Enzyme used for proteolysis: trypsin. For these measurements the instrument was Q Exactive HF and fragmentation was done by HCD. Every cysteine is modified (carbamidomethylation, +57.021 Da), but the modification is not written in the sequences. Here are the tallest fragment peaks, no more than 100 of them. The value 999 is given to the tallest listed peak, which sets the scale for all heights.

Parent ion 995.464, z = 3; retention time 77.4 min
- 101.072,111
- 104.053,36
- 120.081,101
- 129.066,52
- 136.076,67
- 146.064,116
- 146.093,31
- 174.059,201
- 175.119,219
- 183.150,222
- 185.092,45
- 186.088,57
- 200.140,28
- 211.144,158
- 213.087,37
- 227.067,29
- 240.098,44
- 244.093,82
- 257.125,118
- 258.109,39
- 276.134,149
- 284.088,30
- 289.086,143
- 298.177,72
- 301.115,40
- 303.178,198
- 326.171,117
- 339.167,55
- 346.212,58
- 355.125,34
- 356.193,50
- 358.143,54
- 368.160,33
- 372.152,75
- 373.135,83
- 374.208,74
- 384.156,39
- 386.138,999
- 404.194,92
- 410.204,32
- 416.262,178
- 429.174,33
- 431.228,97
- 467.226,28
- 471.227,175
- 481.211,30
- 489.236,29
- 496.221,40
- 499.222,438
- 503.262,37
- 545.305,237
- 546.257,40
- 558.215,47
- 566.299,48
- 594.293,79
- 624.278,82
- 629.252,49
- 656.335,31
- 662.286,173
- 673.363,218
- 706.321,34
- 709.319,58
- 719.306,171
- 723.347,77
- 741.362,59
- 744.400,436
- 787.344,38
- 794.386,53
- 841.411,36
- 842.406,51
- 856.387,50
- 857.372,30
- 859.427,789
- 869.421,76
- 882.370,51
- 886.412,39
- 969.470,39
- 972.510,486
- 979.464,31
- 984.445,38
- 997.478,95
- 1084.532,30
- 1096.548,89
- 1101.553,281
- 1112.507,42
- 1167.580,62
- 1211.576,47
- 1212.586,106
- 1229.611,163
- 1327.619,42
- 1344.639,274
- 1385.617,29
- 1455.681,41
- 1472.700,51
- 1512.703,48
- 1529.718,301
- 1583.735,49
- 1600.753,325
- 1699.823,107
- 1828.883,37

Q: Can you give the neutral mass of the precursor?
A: Multiplying (m/z − 1.00728) by 3 gives a neutral mass of 2983.370 Da.

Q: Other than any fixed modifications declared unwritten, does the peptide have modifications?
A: Yes, report acetylation on the N-terminus.

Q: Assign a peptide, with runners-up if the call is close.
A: [Acetyl]-MDPLYGYFQQVAGQDQEIDAQELQR
Confidence: near certain, 99%
Other contenders: nothing close

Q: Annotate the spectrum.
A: 175.12 y1 | 303.18 y2 | 416.26 y3 | 545.31 y4 | 673.36 y5 | 744.40 y6 | 859.43 y7 | 972.51 y8 | 1101.55 y9 | 1229.61 y10 | 1344.64 y11 | 1472.70 y12 | 1529.72 y13 | 1600.75 y14 | 1699.82 y15 | 174.06 b1 | 289.09 b2 | 386.14 b3 | 499.22 b4 | 662.29 b5 | 719.31 b6 | 882.37 b7 | 656.34 y5-NH3 | 841.41 y7-H2O | 842.41 y7-NH3 | 1084.53 y9-NH3 | 1212.59 y10-NH3 | 1327.62 y11-NH3 | 1583.74 y14-NH3 | 969.47 y17-H2O 2+ | 481.21 b4-H2O | 146.06 a1 | 358.14 a3 | 471.23 a4 | 129.07 internal AG | 183.15 internal PL-CO | 185.09 internal DP-CO | 186.09 internal GQ | 211.14 internal PL | 213.09 internal DP | 240.10 internal QE-H2O | 244.09 internal QD | 257.13 internal QQ | 258.11 internal QE | 276.13 internal FQ | 301.12 internal GQD | 326.17 internal DPL | 355.13 internal DQE-H2O | 356.19 internal QQV | 368.16 internal GYF | 372.15 internal QDQ | 373.14 internal DQE | 374.21 internal PLY | 384.16 internal YGY | 404.19 internal FQQ | 429.17 internal GQDQ | 431.23 internal PLYG | 489.24 internal DPLY | 496.22 internal GYFQ | 503.26 internal FQQV | 594.29 internal PLYGY | 741.36 internal PLYGYF | 101.07 imm(Q) | 104.05 imm(M) | 120.08 imm(F) | 136.08 imm(Y)